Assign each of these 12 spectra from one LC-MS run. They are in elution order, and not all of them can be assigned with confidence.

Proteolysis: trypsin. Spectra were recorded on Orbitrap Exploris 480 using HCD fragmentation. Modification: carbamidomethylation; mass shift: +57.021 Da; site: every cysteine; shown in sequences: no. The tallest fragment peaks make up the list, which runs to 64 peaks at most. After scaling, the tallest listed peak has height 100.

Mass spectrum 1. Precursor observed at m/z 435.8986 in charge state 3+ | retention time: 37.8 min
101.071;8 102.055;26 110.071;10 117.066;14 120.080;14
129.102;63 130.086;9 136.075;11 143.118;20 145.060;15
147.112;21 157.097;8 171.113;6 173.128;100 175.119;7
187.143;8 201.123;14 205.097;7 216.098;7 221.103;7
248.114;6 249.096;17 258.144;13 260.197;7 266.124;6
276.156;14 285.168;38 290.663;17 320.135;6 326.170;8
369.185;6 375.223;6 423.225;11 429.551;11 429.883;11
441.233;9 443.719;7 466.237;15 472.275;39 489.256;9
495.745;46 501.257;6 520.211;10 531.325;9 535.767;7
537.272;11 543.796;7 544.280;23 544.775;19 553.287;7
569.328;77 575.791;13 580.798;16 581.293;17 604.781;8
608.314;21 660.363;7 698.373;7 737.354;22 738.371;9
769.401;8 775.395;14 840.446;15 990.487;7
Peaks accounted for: {"y1": 175.119, "y6": 737.354, "y6^2+": 369.185, "y10^2+": 553.287, "b2": 201.123, "b5": 472.275, "b6": 569.328, "y10-H2O^2+": 544.280, "y10-NH3^2+": 544.775, "a2": 173.128, "imm(Y)": 136.075}
Proposed sequence: SITLGPGYDLNR (long shot, 35%)

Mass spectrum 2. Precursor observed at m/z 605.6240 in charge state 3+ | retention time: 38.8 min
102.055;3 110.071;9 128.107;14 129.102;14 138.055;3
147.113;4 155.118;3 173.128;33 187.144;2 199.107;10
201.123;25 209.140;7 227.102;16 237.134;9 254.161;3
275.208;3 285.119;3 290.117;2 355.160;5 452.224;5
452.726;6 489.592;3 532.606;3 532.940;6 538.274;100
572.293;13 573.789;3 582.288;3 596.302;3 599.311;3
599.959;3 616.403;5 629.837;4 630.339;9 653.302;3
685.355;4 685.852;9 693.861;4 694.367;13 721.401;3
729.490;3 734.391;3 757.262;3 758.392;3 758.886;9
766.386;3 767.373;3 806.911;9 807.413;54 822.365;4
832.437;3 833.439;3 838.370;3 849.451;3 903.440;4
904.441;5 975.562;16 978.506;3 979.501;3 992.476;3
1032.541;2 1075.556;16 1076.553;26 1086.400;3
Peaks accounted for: {"y1": 147.113, "y2": 275.208, "y5": 616.403, "y6": 729.490, "b6": 757.262, "b9": 1086.400, "y1-H2O": 129.102, "precursor-NH3^3+": 599.959, "imm(E)": 102.055, "imm(H)": 110.071}
Proposed sequence: CTHDNETNNLEIVKK (very likely, 90%)
Molecular formula: C74H123N23O28S
Bond coverage: 5 of 14
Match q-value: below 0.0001
Probably mixed in: VTPEQGAVKHIDPRHE/3 at m/z 604.98, with b2 201.123, y2 285.119, y4 538.274, y5 653.302, y6 766.386, y7 903.440

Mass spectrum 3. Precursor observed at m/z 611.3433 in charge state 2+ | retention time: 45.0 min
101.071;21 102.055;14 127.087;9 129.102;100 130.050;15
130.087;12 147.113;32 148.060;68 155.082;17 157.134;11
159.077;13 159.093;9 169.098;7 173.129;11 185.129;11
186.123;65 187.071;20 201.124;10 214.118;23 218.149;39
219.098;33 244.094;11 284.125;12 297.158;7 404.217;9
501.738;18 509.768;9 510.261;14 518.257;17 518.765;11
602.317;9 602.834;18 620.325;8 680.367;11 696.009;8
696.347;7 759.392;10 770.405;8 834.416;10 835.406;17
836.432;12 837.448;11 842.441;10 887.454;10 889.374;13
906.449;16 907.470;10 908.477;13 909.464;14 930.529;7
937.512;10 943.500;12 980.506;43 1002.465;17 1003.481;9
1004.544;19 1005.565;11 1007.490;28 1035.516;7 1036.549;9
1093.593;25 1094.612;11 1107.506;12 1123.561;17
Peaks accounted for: {"y1": 147.113, "y2": 218.149, "y4": 404.217, "y6": 680.367, "y8": 909.464, "y9": 980.506, "y10": 1093.593, "b9": 1004.544, "y1-H2O": 129.102, "y1-NH3": 130.087, "y2-NH3": 201.124, "precursor-NH3^2+": 602.834, "imm(Q)": 101.071}
Proposed sequence: KLATQYLADAK (near certain, 99%)
Molecular formula: C55H92N14O17
Bond coverage: 7 of 10
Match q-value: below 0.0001

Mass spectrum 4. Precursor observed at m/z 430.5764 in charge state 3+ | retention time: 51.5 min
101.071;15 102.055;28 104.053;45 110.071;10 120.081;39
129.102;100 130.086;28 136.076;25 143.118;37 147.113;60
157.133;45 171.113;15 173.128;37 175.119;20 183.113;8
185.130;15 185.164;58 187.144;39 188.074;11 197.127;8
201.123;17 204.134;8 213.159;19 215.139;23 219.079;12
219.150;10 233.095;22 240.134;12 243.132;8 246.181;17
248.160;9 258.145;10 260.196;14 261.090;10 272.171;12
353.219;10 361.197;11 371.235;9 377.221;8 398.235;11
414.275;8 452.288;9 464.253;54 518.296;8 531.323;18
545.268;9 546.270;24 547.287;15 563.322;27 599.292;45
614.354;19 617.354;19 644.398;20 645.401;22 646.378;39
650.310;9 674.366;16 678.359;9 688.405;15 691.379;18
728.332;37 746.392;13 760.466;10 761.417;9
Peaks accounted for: {"y1": 147.113, "y2": 246.181, "y3": 377.221, "y4": 464.253, "y5": 563.322, "y7": 691.379, "b2": 258.145, "y1-H2O": 129.102, "y1-NH3": 130.086, "b2-H2O": 240.134, "b3-H2O": 353.219, "b4-H2O": 452.288, "a1": 102.055, "imm(M)": 104.053}
Proposed sequence: EKIVEGAVSMVK (near certain, 99%)
Molecular formula: C56H100N14O18S
Bond coverage: 7 of 11
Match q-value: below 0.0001

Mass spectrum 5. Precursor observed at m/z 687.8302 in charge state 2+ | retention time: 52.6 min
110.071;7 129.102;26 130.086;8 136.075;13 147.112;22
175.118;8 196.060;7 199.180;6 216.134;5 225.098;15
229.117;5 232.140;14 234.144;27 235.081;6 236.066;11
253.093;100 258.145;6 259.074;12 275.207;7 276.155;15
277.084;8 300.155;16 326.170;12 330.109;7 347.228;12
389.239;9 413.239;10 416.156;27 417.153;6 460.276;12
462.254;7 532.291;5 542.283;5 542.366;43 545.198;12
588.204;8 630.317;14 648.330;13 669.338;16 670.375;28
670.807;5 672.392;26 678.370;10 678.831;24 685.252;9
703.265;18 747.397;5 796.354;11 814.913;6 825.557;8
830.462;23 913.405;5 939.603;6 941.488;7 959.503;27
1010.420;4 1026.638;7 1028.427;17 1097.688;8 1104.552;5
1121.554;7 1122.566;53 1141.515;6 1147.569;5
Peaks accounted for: {"y1": 147.112, "y2": 234.144, "y3": 347.228, "y4": 462.254, "y6": 672.392, "y8": 830.462, "y9": 959.503, "y10": 1122.566, "y11^2+": 630.317, "b2": 253.093, "b3": 416.156, "b4": 545.198, "b6": 703.265, "b8": 913.405, "b9": 1028.427, "b10": 1141.515, "y1-H2O": 129.102, "y1-NH3": 130.086, "y2-H2O": 216.134, "y9-H2O": 941.488, "y10-H2O": 1104.552, "b2-H2O": 235.081, "b6-H2O": 685.252, "b9-H2O": 1010.420, "a2": 225.098, "precursor-H2O^2+": 678.831, "int(LD)": 229.117, "int(PLD)": 326.170, "imm(H)": 110.071, "imm(Y)": 136.075}
Proposed sequence: DHYEGTPLDISK (near certain, 99%)
Molecular formula: C60H91N15O22
Bond coverage: 9 of 11
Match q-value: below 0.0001

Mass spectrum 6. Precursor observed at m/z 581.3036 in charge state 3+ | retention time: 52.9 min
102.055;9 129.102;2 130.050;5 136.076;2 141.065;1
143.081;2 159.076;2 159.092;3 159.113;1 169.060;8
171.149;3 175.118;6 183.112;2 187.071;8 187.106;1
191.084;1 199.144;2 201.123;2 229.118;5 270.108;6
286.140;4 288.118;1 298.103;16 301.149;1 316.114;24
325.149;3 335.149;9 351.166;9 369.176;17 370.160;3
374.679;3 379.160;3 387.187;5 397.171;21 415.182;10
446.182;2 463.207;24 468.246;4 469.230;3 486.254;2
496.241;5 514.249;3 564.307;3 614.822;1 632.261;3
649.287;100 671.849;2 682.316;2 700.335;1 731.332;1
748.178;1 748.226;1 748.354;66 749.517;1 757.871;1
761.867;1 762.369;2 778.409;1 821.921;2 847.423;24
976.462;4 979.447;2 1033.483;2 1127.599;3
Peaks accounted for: {"y1": 175.118, "y9": 1127.599, "y9^2+": 564.307, "y10^2+": 614.822, "y11^2+": 671.849, "y13^2+": 778.409, "y14^2+": 821.921, "b2": 187.106, "b3": 301.149, "a2": 159.113, "imm(W)": 159.092}
Proposed sequence: VSNVNTPNWKDVNVR (very likely, 90%)
Molecular formula: C75H120N24O24
Bond coverage: 7 of 14
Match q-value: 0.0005
Probably mixed in: EGEVVWQCR/2 at m/z 581.77, with b2 187.071, b3 316.114, y2 335.149, b4 415.182, y3 463.207, b5 514.249, y4 649.287, b6 700.335, y5 748.354, y6 847.423

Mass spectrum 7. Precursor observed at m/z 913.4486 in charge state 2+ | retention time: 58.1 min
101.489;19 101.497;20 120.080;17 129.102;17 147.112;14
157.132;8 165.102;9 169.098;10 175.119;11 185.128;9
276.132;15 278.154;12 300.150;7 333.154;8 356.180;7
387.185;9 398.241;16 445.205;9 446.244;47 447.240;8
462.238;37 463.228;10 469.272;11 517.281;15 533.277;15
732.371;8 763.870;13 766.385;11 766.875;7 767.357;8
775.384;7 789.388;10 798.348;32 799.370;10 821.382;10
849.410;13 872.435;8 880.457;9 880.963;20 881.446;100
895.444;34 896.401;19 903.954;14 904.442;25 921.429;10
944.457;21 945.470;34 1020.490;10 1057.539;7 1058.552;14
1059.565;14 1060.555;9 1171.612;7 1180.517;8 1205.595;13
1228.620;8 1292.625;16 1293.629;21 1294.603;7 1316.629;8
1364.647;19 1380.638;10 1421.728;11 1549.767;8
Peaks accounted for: {"y1": 147.112, "y4": 462.238, "y5": 533.277, "y9": 1020.490, "y11": 1205.595, "y12": 1292.625, "y14^2+": 763.870, "y15^2+": 821.382, "b2": 185.128, "b3": 300.150, "b4": 387.185, "b9": 921.429, "b11": 1180.517, "b12": 1293.629, "b13": 1364.647, "b15^2+": 766.875, "y1-H2O": 129.102, "y4-CH4SO": 398.241, "y4-NH3": 445.205, "b8-NH3": 789.388, "a2": 157.132, "precursor-CH4SO^2+": 881.446, "precursor-H2O^2+": 904.442, "imm(F)": 120.080}
Proposed sequence: ALDSFSGKDQMIAPAM[Oxidation]K (very likely, 95%)
Molecular formula: C78H128N20O26S2
Bond coverage: 12 of 16
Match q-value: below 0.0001

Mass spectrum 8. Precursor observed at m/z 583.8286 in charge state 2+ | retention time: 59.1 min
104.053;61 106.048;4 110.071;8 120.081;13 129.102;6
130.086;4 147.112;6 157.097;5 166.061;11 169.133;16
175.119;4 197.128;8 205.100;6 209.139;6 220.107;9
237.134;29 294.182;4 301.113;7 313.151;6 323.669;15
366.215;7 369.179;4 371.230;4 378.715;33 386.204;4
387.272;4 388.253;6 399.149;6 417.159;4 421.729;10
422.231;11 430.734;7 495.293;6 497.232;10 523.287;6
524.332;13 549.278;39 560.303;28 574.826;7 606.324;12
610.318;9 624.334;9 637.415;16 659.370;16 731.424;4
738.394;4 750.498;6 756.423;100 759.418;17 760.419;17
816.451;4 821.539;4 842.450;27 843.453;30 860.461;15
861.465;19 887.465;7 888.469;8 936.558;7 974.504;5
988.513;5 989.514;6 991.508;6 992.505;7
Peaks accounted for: {"y1": 175.119, "y3": 387.272, "y4": 524.332, "y5": 637.415, "y6": 750.498, "y7": 821.539, "y8": 936.558, "b4": 417.159, "b4-H2O": 399.149, "precursor-H2O^2+": 574.826, "imm(H)": 110.071}
Proposed sequence: ETDAIIHVLR (likely, 80%) or ETDAILHVLR (long shot, 5%)
Probably mixed in: VHPTGGPITMPVGDQIK/3 at m/z 582.98, with y1 147.112, b2 237.134, y3 388.253, b6 549.278, y5 560.303, y6 659.370, y7 756.423, b8 759.418, b9 860.461, y8 887.465, y9 988.513, b10 991.508

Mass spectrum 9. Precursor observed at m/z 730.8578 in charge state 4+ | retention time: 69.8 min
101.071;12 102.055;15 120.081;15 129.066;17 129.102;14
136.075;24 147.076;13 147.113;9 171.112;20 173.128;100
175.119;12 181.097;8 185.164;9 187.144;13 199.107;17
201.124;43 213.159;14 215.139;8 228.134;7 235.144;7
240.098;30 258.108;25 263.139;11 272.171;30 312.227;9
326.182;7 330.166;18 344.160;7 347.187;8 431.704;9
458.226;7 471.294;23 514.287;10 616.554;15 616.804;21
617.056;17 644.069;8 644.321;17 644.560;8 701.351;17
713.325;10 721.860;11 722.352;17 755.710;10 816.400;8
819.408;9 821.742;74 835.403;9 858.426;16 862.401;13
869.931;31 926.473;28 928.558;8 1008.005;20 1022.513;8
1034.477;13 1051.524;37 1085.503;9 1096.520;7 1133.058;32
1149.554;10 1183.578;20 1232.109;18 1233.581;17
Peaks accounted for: {"y1": 175.119, "y2": 272.171, "y5^2+": 326.182, "y13^2+": 819.408, "y14^2+": 869.931, "y15^2+": 926.473, "y16^2+": 1008.005, "y17^2+": 1051.524, "y17^3+": 701.351, "y18^2+": 1133.058, "y18^3+": 755.710, "y19^2+": 1183.578, "y20^2+": 1232.109, "y20^3+": 821.742, "b2": 201.124, "b3": 330.166, "b4": 458.226, "a2": 173.128, "int(PT-CO)": 171.112, "int(PT-H2O)": 181.097, "int(LT-CO)": 187.144, "int(PT)": 199.107, "int(LT)": 215.139, "int(EQ-H2O)": 240.098, "int(EQ)": 258.108, "imm(Q)": 101.071, "imm(E)": 102.055, "imm(Y)": 136.075}
Proposed sequence: SIEQPTYSYLTCTREPETIHIEPR (near certain, 99%)
Molecular formula: C127H198N34O43S
Bond coverage: 13 of 23
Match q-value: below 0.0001

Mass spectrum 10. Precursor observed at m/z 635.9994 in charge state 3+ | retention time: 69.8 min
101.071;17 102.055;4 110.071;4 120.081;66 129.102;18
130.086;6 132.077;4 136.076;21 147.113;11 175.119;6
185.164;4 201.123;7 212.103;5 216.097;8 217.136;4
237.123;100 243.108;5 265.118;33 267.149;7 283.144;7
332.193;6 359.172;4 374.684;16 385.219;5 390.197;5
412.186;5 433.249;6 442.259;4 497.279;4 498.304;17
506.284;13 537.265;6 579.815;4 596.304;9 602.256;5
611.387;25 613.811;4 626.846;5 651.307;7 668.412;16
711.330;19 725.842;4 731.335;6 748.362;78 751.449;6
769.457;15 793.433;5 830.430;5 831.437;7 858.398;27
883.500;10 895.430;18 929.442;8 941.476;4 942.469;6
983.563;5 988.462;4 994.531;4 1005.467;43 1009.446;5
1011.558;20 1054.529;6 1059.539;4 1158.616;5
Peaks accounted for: {"y1": 147.113, "y3": 390.197, "y4": 537.265, "y5": 651.307, "y6": 748.362, "y6^2+": 374.684, "y7": 895.430, "b3": 385.219, "b4": 498.304, "b5": 611.387, "b6": 668.412, "b7": 769.457, "b8": 883.500, "b9": 1011.558, "b9^2+": 506.284, "b10": 1158.616, "b10^2+": 579.815, "y1-H2O": 129.102, "y1-NH3": 130.086, "y6-NH3": 731.335, "b7-H2O": 751.449, "b8-H2O^2+": 433.249, "b9-NH3": 994.531, "b9-H2O^2+": 497.279, "a9": 983.563, "int(PN)": 212.103, "int(TN)": 216.097, "int(NQ)": 243.108, "int(FPN)": 359.172, "int(PNFNE)": 602.256, "imm(Q)": 101.071, "imm(E)": 102.055, "imm(F)": 120.081}
Proposed sequence: REVLLGTNQFPNFNEK (near certain, 99%)
Molecular formula: C85H132N24O26
Bond coverage: 12 of 15
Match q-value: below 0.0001
Probably mixed in: TYFFDTYNAK/2 at m/z 635.29, with b2 265.118, y3 332.193, b3 412.186, y5 596.304, y6 711.330, y7 858.398, y8 1005.467

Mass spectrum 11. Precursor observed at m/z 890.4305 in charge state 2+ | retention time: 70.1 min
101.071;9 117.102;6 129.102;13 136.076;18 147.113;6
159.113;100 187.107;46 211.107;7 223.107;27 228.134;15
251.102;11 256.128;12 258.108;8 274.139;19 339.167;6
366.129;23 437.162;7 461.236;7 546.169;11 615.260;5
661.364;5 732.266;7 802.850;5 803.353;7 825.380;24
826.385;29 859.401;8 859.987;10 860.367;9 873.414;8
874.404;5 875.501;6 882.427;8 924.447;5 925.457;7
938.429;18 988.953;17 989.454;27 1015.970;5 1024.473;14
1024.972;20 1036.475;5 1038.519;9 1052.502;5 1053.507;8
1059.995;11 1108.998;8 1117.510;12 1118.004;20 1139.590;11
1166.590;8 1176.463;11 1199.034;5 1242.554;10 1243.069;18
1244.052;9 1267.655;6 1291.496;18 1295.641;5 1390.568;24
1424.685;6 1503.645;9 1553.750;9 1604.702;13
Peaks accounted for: {"y1": 147.113, "y7": 825.380, "y8": 924.447, "y9": 1052.502, "b5": 615.260, "y1-H2O": 129.102, "b2-H2O": 211.107, "b3-H2O": 339.167, "imm(Q)": 101.071, "imm(Y)": 136.076}
Proposed sequence: EVQEEIQVPEGYTMK (very likely, 90%)
Molecular formula: C77H122N18O28S
Bond coverage: 5 of 14
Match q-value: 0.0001

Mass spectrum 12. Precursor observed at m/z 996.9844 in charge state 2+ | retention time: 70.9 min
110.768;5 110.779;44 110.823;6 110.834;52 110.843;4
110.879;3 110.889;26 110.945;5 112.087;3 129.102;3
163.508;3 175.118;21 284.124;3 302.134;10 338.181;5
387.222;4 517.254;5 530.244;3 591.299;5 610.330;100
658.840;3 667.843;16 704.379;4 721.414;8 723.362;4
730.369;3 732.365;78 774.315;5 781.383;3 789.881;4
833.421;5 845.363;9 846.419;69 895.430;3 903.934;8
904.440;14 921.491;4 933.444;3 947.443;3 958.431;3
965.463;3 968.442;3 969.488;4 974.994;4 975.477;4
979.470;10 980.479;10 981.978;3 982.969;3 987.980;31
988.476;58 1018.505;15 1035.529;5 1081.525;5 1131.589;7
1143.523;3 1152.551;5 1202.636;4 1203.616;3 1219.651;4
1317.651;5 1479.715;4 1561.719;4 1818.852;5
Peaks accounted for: {"y1": 175.118, "y2": 338.181, "y5": 721.414, "y7": 921.491, "y8": 1035.529, "y10": 1219.651, "y10^2+": 610.330, "y11^2+": 667.843, "y12^2+": 732.365, "y13^2+": 789.881, "y14^2+": 846.419, "y15^2+": 903.934, "y16^2+": 947.443, "b3": 302.134, "b5": 530.244, "b7": 774.315, "b9": 958.431, "b11": 1143.523, "b16": 1818.852, "y4-NH3": 591.299, "y5-NH3": 704.379, "y6-NH3": 833.421, "y8-NH3": 1018.505, "y9-NH3": 1131.589, "y10-NH3": 1202.636, "y11-NH3": 1317.651, "y11-H2O^2+": 658.840, "y12-H2O^2+": 723.362, "y13-NH3": 1561.719, "y15-NH3^2+": 895.430, "b3-H2O": 284.124, "precursor-H2O^2+": 987.980, "precursor-NH3^2+": 988.476, "imm(R-NH3)": 112.087, "y15^2+ M+1": 904.440}
Proposed sequence: VSDIDEDAINAEINRYR (near certain, 99%)
Molecular formula: C83H133N25O32
Bond coverage: 13 of 16
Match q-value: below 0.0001